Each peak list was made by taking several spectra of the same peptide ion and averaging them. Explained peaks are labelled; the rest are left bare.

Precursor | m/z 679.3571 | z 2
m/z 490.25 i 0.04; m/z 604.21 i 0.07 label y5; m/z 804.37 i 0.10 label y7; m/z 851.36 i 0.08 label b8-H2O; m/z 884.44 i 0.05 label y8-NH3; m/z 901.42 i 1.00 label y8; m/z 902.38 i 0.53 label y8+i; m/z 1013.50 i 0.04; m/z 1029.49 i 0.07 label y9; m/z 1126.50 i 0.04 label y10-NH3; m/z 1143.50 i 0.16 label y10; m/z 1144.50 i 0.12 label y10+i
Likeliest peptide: TINQPLSDTVNR
Estimated probability: 0.90
Calculated mass: 1356.6997 Da
Intensity explained: 97%
Bond coverage: 5 of 11
Stretches of unproven order: T1-I2, L6-S7, D8-R12

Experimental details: The material is from Zea mays. Fragment ions were generated by HCD. The fragment scans are low resolution (about ±0.5 m/z).